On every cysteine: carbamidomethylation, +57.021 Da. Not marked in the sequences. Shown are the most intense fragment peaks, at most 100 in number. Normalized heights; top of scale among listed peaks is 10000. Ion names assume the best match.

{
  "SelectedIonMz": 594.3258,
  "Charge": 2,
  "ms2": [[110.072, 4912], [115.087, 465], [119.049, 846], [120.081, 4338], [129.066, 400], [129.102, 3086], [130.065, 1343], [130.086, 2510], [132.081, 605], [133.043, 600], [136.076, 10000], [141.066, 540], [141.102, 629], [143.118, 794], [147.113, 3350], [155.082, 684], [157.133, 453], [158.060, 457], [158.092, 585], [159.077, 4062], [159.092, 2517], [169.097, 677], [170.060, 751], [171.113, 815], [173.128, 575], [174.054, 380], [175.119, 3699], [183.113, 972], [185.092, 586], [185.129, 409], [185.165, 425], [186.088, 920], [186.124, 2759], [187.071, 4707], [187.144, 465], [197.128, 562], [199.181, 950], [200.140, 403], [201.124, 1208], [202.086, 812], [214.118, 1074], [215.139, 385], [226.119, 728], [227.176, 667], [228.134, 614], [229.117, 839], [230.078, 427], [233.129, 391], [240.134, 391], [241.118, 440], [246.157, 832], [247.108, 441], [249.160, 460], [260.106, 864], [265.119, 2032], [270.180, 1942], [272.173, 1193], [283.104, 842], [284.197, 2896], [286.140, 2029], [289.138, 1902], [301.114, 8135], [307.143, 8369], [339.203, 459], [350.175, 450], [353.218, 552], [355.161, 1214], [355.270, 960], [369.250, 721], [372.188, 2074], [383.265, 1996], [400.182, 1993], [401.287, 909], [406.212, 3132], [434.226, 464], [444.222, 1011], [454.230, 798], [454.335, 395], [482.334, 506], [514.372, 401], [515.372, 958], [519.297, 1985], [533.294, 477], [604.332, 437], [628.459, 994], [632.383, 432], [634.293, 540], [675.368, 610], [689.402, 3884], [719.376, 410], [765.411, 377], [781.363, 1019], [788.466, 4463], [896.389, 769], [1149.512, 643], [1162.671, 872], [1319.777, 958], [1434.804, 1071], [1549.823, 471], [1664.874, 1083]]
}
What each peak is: 147.113: y1+, 307.143: y2+, 406.212: y3+, 519.297: y4+, 632.383: y5+, 689.402: y6+, 788.466: y7+, 187.071: b2+, 301.114: b3+, 400.182: b4+, 129.102: y1-H2O+, 130.086: y1-NH3+, 283.104: b3-H2O+, 765.411: b8-NH3+, 159.077: a2+, 372.188: a4+, 270.180: internal-VGI, 284.197: internal-GIL, 369.250: internal-VVGI, 383.265: internal-VGIL, 133.043: immonium C(cam)
Best candidate: DANVVGILVCK, confident
Modifications: only the fixed ones
Theoretical neutral mass: 1186.6380 Da
Matched intensity: 43%
Bonds covered: 9 of 10
Neutral mass: 1186.637 Da

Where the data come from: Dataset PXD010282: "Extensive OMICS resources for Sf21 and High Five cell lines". Organisms in this study: Spodoptera frugiperda and Trichoplusia ni. Experimental condition: strain: Sf21; material: cells; extract: tryptic peptides, high pH reversed-phase prefractionated; method: MaxQuant Andromeda peak list, HCD FTMS. The digestion used trypsin. Multiply charged fragments may be listed at their singly charged m/z, since the data were charge-deconvoluted.